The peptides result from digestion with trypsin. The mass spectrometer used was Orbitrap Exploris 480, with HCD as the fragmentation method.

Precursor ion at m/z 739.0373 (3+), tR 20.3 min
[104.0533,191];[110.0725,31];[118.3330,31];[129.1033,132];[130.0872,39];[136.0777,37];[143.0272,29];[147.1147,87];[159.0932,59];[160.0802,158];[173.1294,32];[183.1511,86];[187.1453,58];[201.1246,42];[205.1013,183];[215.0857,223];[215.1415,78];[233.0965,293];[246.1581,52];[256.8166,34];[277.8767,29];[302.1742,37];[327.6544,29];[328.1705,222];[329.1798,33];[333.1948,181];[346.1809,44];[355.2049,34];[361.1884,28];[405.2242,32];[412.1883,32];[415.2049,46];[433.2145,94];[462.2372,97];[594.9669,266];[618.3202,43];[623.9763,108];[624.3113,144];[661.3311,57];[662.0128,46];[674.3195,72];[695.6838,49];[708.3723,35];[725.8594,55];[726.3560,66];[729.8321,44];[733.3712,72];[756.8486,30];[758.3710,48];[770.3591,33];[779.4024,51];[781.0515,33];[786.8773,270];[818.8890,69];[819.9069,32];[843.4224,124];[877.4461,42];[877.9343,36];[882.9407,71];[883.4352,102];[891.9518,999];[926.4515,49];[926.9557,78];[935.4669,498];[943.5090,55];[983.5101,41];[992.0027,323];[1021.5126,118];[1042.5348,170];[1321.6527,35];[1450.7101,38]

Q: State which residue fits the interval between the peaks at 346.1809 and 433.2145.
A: The two peaks differ by 87.0336; this matches serine (S), residue mass 87.0320.

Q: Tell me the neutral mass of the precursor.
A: 2214.090 Da = 3 × (m/z − 1.00728).

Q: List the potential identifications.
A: MTLSPIGGQKERENPDEWK
Chance of being right: 0.99
Other candidates: none

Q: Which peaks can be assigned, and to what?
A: immonium M 104.05; y1-H2O 129.10; y1-NH3 130.09; y1 147.11; immonium W 159.09; int LS-CO 173.13; int TL-CO 187.15; int LS 201.12; a2 205.10; b2-H2O 215.09; int TL 215.14; b2 233.10; int TLS 302.17; b3-H2O 328.17; y2 333.19; b3 346.18; b4-H2O 415.20; b4 433.21; y3 462.24; y16+++ 623.98; y16+++ iso1 624.31; y5 674.32; prec-NH3+++ 733.37; y12++ 758.37; y6-H2O 770.36; y13++ 786.88; y14++ 843.42; b16++ 877.45; y15-H2O++ 882.94; y15-NH3++ 883.44; y15++ 891.95; y16-H2O++ 926.45; y16-NH3++ 926.96; y16++ 935.47; y17-NH3++ 983.51; y17++ 992.00; y18++ 1042.53